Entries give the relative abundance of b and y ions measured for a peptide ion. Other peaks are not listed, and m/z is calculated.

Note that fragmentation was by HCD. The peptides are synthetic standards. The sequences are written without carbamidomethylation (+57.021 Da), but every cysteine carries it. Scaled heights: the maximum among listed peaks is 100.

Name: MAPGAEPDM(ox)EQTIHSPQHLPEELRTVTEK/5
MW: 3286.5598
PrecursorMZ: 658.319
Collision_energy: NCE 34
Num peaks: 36
147.113 22 y_1
203.085 18 b_2
276.155 4 y_2
357.159 1 b_4
377.203 7 y_3
401.219 8 y_10³⁺
423.756 16 y_7²⁺
428.196 2 b_5
476.271 6 y_4
484.600 3 y_12³⁺
488.277 5 y_8²⁺
552.798 2 y_9²⁺
559.637 5 y_14³⁺
577.319 2 y_5
588.648 5 y_15³⁺
601.325 100 y_10²⁺
634.334 9 y_16³⁺
657.867 19 y_11²⁺
672.029 4 y_17³⁺
696.316 2 b_19³⁺
705.711 9 y_18³⁺
726.396 9 y_12²⁺
748.397 4 y_19³⁺
790.426 4 y_13²⁺
791.412 5 y_20³⁺
838.952 18 y_14²⁺
840.423 5 y_21³⁺
846.504 4 y_7
882.468 11 y_15²⁺
911.117 7 y_23³⁺
950.997 6 y_16²⁺
975.547 4 y_8
1058.063 3 y_18²⁺
1104.589 4 y_9
1201.642 44 y_10
1314.726 4 y_11

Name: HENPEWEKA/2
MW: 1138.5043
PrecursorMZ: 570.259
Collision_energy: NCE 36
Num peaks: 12
218.150 77 y_2
267.109 94 b_2
347.193 13 y_3
381.152 87 b_3
478.204 7 b_4
533.272 15 y_4
607.247 100 b_5
759.367 21 y_6
793.326 44 b_6
873.410 12 y_7
922.369 34 b_7
1002.453 11 y_8

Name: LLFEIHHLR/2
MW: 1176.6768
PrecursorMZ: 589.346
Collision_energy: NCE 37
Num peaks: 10
175.119 67 y_1
227.175 45 b_2
281.664 13 y_4²⁺
288.203 13 y_2
425.262 39 y_3
476.262 18 y_7²⁺
562.321 100 y_4
675.405 52 y_5
804.448 69 y_6
951.516 95 y_7

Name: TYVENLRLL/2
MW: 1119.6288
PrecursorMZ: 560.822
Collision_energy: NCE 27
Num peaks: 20
132.102 1 y_1
245.186 3 y_2
265.118 56 b_2
364.187 9 b_3
379.232 1 y_6²⁺
401.287 8 y_3
428.766 6 y_7²⁺
438.732 2 b_7²⁺
493.229 2 b_4
495.274 2 b_8²⁺
510.298 3 y_8²⁺
514.371 6 y_4
607.272 1 b_5
628.414 22 y_5
720.356 1 b_6
757.457 58 y_6
856.525 100 y_7
876.457 4 b_7
989.541 1 b_8
1019.588 3 y_8

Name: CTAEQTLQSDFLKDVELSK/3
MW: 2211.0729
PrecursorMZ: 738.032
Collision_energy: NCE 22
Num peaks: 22
147.113 1 y_1
234.145 1 y_2
262.086 27 b_2
333.123 10 b_3
347.229 1 y_3
462.165 10 b_4
539.811 4 y_9²⁺
590.224 5 b_5
597.324 3 y_10²⁺
640.840 10 y_11²⁺
690.367 1 y_6
691.272 1 b_6
704.870 15 y_12²⁺
761.412 16 y_13²⁺
804.356 2 b_7
811.935 30 y_14²⁺
818.462 1 y_7
875.965 36 y_15²⁺
933.433 2 b_16²⁺
940.486 40 y_16²⁺
976.005 100 y_17²⁺
1026.528 7 y_18²⁺

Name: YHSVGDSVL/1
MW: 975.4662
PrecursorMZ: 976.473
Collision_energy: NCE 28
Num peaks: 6
301.130 93 b_2
388.162 57 b_3
659.278 80 b_6
676.351 30 y_7
746.310 45 b_7
845.379 100 b_8

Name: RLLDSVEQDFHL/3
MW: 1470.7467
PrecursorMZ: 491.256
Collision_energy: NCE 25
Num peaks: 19
132.102 6 y_1
269.161 13 y_2
270.192 2 b_2
293.171 3 b_5²⁺
330.161 3 y_5²⁺
342.706 1 b_6²⁺
383.277 4 b_3
394.682 4 y_6²⁺
407.227 2 b_7²⁺
416.229 10 y_3
444.217 2 y_7²⁺
498.303 16 b_4
531.256 23 y_4
585.336 100 b_5
659.315 34 y_5
684.404 61 b_6
788.357 61 y_6
813.446 12 b_7
887.426 2 y_7

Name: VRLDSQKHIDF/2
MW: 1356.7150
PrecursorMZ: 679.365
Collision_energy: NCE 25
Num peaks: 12
256.177 3 b_2
281.113 3 y_2
394.197 3 y_3
482.770 31 b_8²⁺
484.288 12 b_4
531.256 23 y_4
539.312 100 b_9²⁺
596.825 81 b_10²⁺
699.378 5 b_6
827.473 34 b_7
874.442 8 y_7
964.532 7 b_8

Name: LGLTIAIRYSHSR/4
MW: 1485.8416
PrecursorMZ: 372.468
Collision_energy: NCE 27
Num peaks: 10
171.113 12 b_2
175.119 12 y_1
262.151 2 y_2
399.210 2 y_3
401.891 3 y_10³⁺
459.749 11 y_7²⁺
495.267 72 y_8²⁺
551.809 49 y_9²⁺
602.333 100 y_10²⁺
649.305 3 y_5

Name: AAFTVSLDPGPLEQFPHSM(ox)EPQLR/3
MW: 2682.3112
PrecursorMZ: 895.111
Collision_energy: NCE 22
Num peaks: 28
143.081 1 b_2
175.119 1 y_1
290.150 3 b_3
391.198 10 b_4
490.266 12 b_5
513.314 2 y_4
555.772 1 y_9²⁺
577.298 5 b_6
629.306 1 y_10²⁺
642.357 1 y_5
690.382 2 b_7
693.335 1 y_11²⁺
757.856 1 y_12²⁺
789.392 1 y_6
805.409 14 b_8
862.925 5 y_14²⁺
876.424 1 y_7
891.436 7 y_15²⁺
939.962 100 y_16²⁺
959.483 1 b_10
997.475 34 y_17²⁺
1054.017 11 y_18²⁺
1097.533 39 y_19²⁺
1110.536 3 y_9
1147.068 7 y_20²⁺
1197.592 3 y_21²⁺
1257.604 1 y_10
1385.663 1 y_11

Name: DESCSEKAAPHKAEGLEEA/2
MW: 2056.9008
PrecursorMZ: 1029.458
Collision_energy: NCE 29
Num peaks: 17
245.077 12 b_2
718.325 15 y_7
770.838 47 b_14²⁺
783.892 15 y_15²⁺
799.349 20 b_15²⁺
846.420 30 y_8
855.891 66 b_16²⁺
863.907 18 y_16²⁺
920.413 89 b_17²⁺
971.944 34 y_18²⁺
978.383 82 b_9
984.934 100 b_18²⁺
1080.532 88 y_10
1151.569 35 y_11
1212.495 24 b_11
1222.606 23 y_12
1340.590 20 b_12